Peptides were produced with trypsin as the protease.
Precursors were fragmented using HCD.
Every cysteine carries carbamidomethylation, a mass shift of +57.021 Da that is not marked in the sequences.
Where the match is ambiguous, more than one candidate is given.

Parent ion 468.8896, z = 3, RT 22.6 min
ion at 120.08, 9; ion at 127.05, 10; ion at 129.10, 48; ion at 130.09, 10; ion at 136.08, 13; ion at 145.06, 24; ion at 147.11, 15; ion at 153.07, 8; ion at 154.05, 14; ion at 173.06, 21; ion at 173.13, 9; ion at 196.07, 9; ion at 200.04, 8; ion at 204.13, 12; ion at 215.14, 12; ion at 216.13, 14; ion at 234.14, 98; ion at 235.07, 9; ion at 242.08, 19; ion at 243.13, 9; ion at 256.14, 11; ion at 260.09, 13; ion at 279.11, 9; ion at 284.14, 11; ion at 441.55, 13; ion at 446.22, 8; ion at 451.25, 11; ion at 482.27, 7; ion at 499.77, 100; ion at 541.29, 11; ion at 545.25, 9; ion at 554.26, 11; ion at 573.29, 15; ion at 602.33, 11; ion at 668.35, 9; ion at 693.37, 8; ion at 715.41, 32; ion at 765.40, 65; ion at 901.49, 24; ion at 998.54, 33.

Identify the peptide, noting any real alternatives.
  DGSM[Oxidation]PWLRPDSK, 99%

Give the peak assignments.
129.10 y1-H2O, 130.09 y1-NH3, 145.06 a2, 147.11 y1, 173.06 b2, 216.13 y2-H2O, 234.14 y2, 235.07 internal-SM[Oxidation], 242.08 b3-H2O, 256.14 internal-PW-CO, 260.09 b3, 284.14 internal-PW, 446.22 y4, 451.25 y7 2+, 482.27 internal-LRPD, 499.77 y8 2+, 541.29 y9-CH4SO 2+, 573.29 y9 2+, 602.33 y5, 715.41 y6, 765.40 internal-PWLRPD, 901.49 y7, 998.54 y8